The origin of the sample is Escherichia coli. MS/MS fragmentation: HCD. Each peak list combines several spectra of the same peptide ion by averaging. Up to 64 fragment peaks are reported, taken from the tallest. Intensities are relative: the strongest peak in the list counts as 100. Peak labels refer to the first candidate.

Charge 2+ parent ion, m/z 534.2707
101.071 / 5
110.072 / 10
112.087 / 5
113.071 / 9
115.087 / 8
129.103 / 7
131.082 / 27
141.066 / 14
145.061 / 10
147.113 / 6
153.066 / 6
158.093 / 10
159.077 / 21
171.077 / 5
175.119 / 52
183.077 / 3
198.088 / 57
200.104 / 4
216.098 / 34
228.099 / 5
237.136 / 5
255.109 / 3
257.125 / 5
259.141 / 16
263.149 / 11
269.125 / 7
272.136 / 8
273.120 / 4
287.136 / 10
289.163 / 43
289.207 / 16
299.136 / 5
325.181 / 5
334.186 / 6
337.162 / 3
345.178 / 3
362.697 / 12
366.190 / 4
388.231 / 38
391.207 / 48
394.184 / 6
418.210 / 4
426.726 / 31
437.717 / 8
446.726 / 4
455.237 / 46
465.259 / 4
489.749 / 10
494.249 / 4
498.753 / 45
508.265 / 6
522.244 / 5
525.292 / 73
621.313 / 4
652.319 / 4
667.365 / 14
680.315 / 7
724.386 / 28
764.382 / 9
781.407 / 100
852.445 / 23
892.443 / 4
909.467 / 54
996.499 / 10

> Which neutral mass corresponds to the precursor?
A neutral mass of 1066.527 Da follows from (m/z − 1.00728) × 2.

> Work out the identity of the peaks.
y1 +R: 175.119
y2 +N: 289.163
y3 +V: 388.231
y4 +H: 525.292
y5 +Q(+14.02): 667.365
y5++: 334.186
y6 +G: 724.386
y6++: 362.697
y7 +G: 781.407
y7++: 391.207
y8 +A: 852.445
y8++: 426.726
y9 +G: 909.467
y9++: 455.237
y10 +S: 996.499
y10++: 498.753
b2 +AS: 159.077
b3 +G: 216.098
b4 +A: 287.136
b8: 680.315
y1-NH3: 158.093
y2-NH3: 272.136
y4-NH3: 508.265
y7-NH3: 764.382
y8-NH3++: 418.210
y9-NH3: 892.443
y9-NH3++: 446.726
y10-H2O++: 489.749
b2-H2O: 141.066
b3-H2O: 198.088
b4-H2O: 269.125
a2: 131.082
a4: 259.141
a8: 652.319
int(SG): 145.061
int(GQ(+14.02)): 200.104
int(HV): 237.136
int(GGQ(+14.02)): 257.125
int(SGAG): 273.120
int(GQ(+14.02)H): 337.162
int(GGQ(+14.02)H): 394.184
imm H: 110.072
imm R-NH3: 112.087

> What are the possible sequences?
ASGAGGQ(+14.02)HVNR, probability 0.99

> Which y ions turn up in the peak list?
y1, y2, y3, y4, y5, y6, y7, y8, y9 and y10.